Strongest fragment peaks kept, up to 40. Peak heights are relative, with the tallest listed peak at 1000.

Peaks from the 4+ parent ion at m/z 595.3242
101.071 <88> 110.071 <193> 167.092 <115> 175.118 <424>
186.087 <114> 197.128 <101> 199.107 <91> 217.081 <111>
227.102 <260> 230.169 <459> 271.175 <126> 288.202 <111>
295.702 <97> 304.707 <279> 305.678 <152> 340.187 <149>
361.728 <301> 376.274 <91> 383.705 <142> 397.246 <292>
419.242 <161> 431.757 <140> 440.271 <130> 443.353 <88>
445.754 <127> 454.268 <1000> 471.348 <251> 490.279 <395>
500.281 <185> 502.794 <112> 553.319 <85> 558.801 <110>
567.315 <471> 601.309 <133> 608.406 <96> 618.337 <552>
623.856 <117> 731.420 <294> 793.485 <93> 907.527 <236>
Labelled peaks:
  101.07 Imm-Q
  110.07 Imm-H
  175.12 y1
  186.09 int NA
  199.11 int PE-CO
  217.08 int TD
  227.10 int PE
  230.17 whole tag
  271.18 y2-NH3
  288.20 y2
  295.70 b3-H2O++
  304.71 b3++
  340.19 int PEL
  361.73 b4++
  397.25 b5++
  419.24 y3
  443.35 a2
  445.75 b6-NH3++
  454.27 b6++
  471.35 b2
  490.28 y4
  502.79 b7++
  558.80 b8-NH3++
  567.32 b8++
  601.31 y5-NH3
  608.41 b3
  618.34 y5
  623.86 b9++
  731.42 y6
  793.49 b5
  907.53 b6
Putative peptide: K[TMT6plex]IHNANPELTDGQIQAMLR
Reliability: probable, 85%
Could also be: [TMT6plex]-KIHNANPELTDGQIQAMLR - outside chance, 10%
The peaks do not settle the modification site.
Bonds covered: 14 of 18 | Measured neutral mass: 2377.268 Da

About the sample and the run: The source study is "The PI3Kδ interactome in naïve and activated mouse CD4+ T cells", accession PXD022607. The sample under study is from Mus musculus. Sample details: material: CD4+ T cell blasts; extract: streptavidin affinity purification; mixed: p110δ-AviTag vs control pull-down, unstimulated vs TCR-stimulated. Peptides were produced with trypsin as the protease. These are HCD spectra acquired on Q Exactive Plus.